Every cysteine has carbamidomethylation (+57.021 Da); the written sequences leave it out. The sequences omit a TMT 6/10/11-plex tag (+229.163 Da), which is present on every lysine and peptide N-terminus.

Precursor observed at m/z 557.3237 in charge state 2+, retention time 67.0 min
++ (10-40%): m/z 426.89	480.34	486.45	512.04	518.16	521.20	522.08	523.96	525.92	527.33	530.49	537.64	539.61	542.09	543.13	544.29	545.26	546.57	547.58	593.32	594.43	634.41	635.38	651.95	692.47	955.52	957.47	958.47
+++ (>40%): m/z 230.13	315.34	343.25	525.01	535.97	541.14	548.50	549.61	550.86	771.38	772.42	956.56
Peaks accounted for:
521.20	y4
634.41	y5 +L
771.38	y6 +H
343.25	b1 +I
480.34	b2 +H
593.32	b3 +L
692.47	b4 +V
426.89	b5(2+) +C
315.34	a1
548.50	prec-H2O(2+)
594.43	b3+i
635.38	y5+i
772.42	y6+i
Candidate peptides:
1) IHLVCSR (95%)
Molecular formula: C45[13C]4H85N14[15N]O12S
Matched intensity: 37%
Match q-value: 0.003
Measured neutral mass: 1112.633 Da
Order not shown by the fragments: S6-R7

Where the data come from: Species of origin: Homo sapiens. Protease used: trypsin. These are CID spectra acquired on Orbitrap Fusion. Fragment tolerance: 0.5 m/z.